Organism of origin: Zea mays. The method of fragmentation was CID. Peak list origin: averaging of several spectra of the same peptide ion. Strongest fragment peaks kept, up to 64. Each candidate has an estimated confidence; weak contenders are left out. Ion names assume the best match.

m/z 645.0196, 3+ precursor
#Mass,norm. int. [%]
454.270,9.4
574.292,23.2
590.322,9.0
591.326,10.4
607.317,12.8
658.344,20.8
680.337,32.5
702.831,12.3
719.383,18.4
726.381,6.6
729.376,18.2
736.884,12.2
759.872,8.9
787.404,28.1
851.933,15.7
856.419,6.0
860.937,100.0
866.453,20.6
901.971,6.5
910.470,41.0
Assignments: y15^2 (860.937); y16^2 (910.470); y12^2 (680.337); y14^2 (787.404); y15^3 (574.292); y8 (866.453); y7 (719.383); y15-18^2 (851.933); y16^3 (607.317); y13^2 (736.884); y5 (591.326); y4 (454.270)
Proposed sequence: IVFTIHNLEFGAHHIGK
Assignment confidence: very strong
Modified residues: none | Monoisotopic mass: 1932.0370 Da | Share of listed intensity explained: 79%